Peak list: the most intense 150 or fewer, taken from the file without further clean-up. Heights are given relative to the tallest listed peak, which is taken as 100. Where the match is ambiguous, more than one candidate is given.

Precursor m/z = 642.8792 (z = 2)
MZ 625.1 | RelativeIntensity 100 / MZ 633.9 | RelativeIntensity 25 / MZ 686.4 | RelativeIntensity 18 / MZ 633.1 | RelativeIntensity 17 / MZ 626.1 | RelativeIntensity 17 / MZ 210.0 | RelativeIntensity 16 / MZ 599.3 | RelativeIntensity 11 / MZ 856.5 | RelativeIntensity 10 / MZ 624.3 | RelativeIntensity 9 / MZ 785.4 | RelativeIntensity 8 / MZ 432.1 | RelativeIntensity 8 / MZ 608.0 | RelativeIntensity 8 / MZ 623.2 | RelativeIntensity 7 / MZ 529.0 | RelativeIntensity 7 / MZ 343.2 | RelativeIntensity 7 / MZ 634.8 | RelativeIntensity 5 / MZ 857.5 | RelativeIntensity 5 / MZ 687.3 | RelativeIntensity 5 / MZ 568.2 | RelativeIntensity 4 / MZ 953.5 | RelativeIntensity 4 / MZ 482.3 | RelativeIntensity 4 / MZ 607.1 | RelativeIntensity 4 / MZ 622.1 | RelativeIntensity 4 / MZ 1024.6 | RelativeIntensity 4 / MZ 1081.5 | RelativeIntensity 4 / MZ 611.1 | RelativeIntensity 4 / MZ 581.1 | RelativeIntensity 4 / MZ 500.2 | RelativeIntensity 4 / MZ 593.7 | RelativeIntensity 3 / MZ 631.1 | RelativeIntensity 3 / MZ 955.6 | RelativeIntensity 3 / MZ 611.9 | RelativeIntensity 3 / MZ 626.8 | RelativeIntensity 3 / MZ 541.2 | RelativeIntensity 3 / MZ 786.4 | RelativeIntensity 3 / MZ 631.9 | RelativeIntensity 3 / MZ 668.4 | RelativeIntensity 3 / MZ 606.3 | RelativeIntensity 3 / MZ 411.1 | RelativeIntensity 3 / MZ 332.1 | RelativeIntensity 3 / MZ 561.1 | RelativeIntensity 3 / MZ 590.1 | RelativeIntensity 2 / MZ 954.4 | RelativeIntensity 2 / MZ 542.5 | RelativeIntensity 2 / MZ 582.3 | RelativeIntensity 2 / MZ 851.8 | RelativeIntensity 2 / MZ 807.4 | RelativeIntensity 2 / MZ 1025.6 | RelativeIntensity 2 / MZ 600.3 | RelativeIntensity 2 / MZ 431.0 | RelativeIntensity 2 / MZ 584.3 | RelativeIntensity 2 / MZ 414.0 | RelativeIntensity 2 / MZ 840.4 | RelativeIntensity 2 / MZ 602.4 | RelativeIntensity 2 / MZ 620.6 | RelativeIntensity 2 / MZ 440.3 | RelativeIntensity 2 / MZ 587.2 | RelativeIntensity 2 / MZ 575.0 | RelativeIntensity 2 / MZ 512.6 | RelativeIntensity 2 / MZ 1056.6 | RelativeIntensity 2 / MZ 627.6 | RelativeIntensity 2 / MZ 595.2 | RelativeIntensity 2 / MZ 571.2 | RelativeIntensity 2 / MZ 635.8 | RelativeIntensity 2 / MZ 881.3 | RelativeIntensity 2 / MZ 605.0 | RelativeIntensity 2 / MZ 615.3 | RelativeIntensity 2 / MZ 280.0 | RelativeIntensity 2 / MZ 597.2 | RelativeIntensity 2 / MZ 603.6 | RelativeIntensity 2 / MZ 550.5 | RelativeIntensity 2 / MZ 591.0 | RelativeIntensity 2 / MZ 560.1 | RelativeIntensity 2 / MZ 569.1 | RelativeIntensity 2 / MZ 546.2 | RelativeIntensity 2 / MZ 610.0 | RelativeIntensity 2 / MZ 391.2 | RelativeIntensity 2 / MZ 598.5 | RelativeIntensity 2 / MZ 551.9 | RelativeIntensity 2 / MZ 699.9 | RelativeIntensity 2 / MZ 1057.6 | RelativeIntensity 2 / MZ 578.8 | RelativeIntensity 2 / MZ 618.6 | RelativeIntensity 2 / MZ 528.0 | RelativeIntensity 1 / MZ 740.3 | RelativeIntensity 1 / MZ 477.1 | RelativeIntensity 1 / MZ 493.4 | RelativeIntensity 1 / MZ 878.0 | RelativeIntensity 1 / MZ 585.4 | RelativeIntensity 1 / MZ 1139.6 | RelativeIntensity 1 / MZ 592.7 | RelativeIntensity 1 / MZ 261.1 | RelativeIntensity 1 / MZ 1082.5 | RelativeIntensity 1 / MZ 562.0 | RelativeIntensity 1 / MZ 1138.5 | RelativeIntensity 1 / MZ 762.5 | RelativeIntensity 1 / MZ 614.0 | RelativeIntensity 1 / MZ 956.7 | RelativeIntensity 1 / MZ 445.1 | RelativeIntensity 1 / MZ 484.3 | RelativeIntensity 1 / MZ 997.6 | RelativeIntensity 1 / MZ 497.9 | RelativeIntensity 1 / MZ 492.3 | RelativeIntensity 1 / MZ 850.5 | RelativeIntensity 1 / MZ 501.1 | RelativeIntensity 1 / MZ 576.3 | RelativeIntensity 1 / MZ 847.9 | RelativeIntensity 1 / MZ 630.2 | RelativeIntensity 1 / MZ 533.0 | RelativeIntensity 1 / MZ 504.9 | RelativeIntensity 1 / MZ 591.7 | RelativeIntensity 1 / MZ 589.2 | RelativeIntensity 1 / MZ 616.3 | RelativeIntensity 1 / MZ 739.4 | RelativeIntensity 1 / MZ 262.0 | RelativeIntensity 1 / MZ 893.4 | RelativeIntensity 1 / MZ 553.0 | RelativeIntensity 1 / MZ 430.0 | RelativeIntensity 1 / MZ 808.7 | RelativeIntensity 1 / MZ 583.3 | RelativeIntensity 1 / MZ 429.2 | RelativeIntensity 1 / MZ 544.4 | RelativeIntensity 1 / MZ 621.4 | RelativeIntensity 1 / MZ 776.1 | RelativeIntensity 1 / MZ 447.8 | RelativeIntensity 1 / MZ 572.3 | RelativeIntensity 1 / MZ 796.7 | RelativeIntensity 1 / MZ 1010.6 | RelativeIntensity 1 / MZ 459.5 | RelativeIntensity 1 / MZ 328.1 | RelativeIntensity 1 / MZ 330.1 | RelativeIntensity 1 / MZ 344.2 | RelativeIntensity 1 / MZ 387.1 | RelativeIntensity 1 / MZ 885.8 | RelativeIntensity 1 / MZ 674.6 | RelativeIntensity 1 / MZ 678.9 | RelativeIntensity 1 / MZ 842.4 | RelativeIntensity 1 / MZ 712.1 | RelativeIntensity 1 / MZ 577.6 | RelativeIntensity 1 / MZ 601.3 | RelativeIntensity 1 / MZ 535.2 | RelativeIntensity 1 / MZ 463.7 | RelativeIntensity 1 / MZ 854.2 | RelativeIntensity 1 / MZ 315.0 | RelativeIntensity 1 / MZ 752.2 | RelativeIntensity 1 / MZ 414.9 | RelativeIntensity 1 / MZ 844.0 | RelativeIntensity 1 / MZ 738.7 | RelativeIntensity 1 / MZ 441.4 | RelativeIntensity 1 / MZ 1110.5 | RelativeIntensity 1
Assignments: {"411.1": "b4-H2O", "482.3": "b5-H2O", "500.2": "b5", "501.1": "b5 13C", "599.3": "y5 or b6", "633.9": "p-H2O^2+", "686.4": "y6 or b7", "785.4": "y7", "786.4": "y7 13C", "856.5": "y8", "857.5": "y8 13C", "955.6": "y9", "956.7": "y9 13C"}
Match: VETVAVSPTILR [secure]
Mods: none | Matched intensity: 19% | Bonds covered: 3 of 11 | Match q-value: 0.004 | Cleavage: one end was not made by the enzyme | Stretches of unproven order: V1-T3, V6-R12

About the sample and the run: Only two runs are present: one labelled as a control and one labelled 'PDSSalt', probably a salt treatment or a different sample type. The digesting enzyme was trypsin. The method of fragmentation was CID. MS2 resolution: low (0.5 m/z tolerance).